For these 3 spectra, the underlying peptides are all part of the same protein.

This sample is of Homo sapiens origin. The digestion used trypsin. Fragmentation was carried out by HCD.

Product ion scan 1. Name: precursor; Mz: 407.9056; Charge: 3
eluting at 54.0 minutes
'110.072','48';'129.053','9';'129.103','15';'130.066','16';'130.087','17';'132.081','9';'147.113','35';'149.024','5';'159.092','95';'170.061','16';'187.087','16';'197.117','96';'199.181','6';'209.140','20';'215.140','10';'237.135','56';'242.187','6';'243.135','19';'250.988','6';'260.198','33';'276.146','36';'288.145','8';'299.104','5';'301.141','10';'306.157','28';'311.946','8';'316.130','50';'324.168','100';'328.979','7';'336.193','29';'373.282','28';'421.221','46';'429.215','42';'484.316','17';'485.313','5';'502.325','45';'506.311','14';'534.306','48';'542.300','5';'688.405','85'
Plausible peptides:
- HVSPLWELIK 0.99
Peak identities: 324.168 b3 | 159.092 Imm-W | 688.405 y5 | 237.135 b2 | 316.130 WE internal | 110.072 Imm-H | 534.306 b5 | 421.221 b4 | 502.325 y4 | 429.215 LWE internal | 147.113 y1 | 260.198 y2 | 336.193 y5-NH3²⁺ | 306.157 b3-H2O | 373.282 y3 | 209.140 a2 | 243.135 EL internal | 130.087 y1-NH3 | 484.316 y4-H2O | 129.103 y1-H2O | 506.311 a5 | 215.140 EL-CO internal | 242.187 y2-H2O | 542.300 LWEL internal

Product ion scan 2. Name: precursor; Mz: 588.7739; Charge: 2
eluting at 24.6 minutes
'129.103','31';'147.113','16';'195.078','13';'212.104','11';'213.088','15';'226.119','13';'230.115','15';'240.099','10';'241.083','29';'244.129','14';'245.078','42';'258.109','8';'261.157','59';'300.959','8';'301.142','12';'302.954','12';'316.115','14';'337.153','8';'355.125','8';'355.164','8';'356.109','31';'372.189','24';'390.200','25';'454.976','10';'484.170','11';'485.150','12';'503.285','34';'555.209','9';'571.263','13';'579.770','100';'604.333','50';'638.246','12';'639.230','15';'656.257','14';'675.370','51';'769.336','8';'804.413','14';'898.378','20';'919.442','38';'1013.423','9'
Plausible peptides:
- QEDEATLENK 0.99
Peak identities: 579.770 p-H2O²⁺ | 261.157 y2 | 675.370 y6 | 604.333 y5 | 245.078 ED internal | 919.442 y8 | 503.285 y4 | 356.109 b3-NH3 | 129.103 y1-H2O | 241.083 b2-NH3 | 390.200 y3 | 372.189 y3-H2O | 898.378 b8-H2O | 147.113 y1 | 230.115 a2 | 804.413 y7 | 244.129 y2-NH3 | 656.257 b6-H2O | 316.115 DEA internal | 485.150 b4-NH3 | 484.170 b4-H2O | 240.099 b2-H2O | 555.209 b5-H2O | 769.336 b7-H2O | 355.125 b3-H2O | 258.109 b2

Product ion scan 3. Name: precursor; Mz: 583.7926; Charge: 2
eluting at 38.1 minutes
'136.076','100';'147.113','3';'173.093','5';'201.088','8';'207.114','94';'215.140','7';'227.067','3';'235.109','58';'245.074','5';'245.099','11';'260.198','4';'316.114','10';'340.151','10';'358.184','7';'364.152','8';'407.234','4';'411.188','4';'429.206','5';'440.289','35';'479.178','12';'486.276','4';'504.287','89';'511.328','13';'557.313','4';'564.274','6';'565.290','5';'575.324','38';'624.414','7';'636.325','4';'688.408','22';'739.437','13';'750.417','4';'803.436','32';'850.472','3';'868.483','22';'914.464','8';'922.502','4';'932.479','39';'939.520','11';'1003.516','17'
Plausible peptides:
- YAEDLAPM(ox)LK 0.99
Peak identities: 136.076 Imm-Y | 207.114 a2 | 504.287 y4 | 235.109 b2 | 932.479 y8 | 575.324 y5 | 440.289 y4-CH4SO | 803.436 y7 | 868.483 y8-CH4SO | 688.408 y6 | 1003.516 y9 | 739.437 y7-CH4SO | 511.328 y5-CH4SO | 479.178 b4 | 939.520 y9-CH4SO | 245.099 PM(ox) internal | 316.114 AED internal | 201.088 AE internal | 914.464 y8-H2O | 364.152 b3 | 624.414 y6-CH4SO | 173.093 AE-CO internal | 486.276 y4-H2O | 260.198 y2 | 407.234 y3 | 147.113 y1

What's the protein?
Fatty-acid amide hydrolase 2 (FAAH2, Q6GMR7).

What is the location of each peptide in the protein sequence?
QEDEATLENK (111-120), YAEDLAPMLK (275-284), HVSPLWELIK (387-396).

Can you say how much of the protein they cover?
Coverage 6% (30/532 residues).